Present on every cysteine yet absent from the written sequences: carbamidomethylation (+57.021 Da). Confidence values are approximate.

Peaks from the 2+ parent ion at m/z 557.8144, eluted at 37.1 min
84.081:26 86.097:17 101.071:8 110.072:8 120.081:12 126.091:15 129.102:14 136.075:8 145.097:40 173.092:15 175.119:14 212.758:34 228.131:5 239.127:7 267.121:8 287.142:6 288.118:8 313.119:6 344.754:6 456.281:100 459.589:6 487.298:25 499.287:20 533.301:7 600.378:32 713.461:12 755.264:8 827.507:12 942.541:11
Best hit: TADNLIK[+56.0262]QR (90%)
Mods: propionylation on K7
Elemental formula: C47H83N15O16
Monoisotopic mass: 1113.6142 Da
Precursor error: +0.0 ppm
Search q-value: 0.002
Protein: Enoyl-CoA delta isomerase 1, mitochondrial (Eci1, P42125)
Location: 249-257
Termini: one end was not made by the enzyme
Order taken from the database: T1-A2, K7-Q8
Labelled peaks: {"86.097": "L/I immonium", "101.071": "Q immonium", "145.097": "a(2)", "173.092": "b(2)", "175.119": "y(1)", "288.118": "b(3)", "487.298": "y(3)", "600.378": "y(4)", "713.461": "y(5)", "827.507": "y(6)", "942.541": "y(7)"}

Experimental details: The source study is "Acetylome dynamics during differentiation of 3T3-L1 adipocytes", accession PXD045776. The analysed material came from Mus musculus. Recorded for this sample: strain: 3T3-L1; material: differentiating adipocyte cells; extract: acetyl-lysine peptide immunoaffinity enrichment. The peptides result from digestion with trypsin. Spectrometer: Q Exactive HF.